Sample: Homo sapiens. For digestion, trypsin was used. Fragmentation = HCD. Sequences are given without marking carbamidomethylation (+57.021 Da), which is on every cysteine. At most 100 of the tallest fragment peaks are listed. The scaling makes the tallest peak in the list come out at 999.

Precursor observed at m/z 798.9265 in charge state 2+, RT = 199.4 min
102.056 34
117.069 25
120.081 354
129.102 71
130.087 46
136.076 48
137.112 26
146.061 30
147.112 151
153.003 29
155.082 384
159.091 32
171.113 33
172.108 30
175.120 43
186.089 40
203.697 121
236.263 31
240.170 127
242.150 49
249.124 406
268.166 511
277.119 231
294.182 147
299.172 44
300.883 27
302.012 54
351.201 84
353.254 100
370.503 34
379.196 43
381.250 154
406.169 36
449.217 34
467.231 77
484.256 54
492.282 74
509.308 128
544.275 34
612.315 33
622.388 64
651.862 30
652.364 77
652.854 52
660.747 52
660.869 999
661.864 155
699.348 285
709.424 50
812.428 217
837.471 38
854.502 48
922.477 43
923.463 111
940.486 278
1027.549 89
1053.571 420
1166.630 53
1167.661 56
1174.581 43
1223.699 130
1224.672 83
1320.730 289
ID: FEPGILQLSQW[+3.9949]FK, 90%
Molecular formula: C77H113N17O20 | Calculated monoisotopic mass: 1595.8348 Da | Error: +2.3 ppm | Explained intensity: 75% | Backbone bonds with an ion: 9 of 12 | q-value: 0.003 | Protein match: Prostaglandin reductase 2 (PTGR2, Q8N8N7) | Protein positions: 296-308 | Observed mass: 1595.838 Da | Order not shown by the fragments: F1-E2, P3-I5
Matched peaks:
147.112	y1
294.182	y2
484.256	y3
612.315	y4
699.348	y5
812.428	y6
940.486	y7
1053.571	y8
1320.730	y11
660.869	y11++
277.119	b2
544.275	b5
129.102	y1-H2O
130.087	y1-NH3
467.231	y3-NH3
922.477	y7-H2O
923.463	y7-NH3
651.862	y11-H2O++
652.364	y11-NH3++
249.124	a2
155.082	PG internal
171.113	GI internal
242.150	LQ internal
268.166	PGI internal
381.250	PGIL internal
406.169	SQW[+3.9949] internal
509.308	PGILQ internal
622.388	PGILQL internal
102.056	imm E
120.081	imm F
159.091	imm W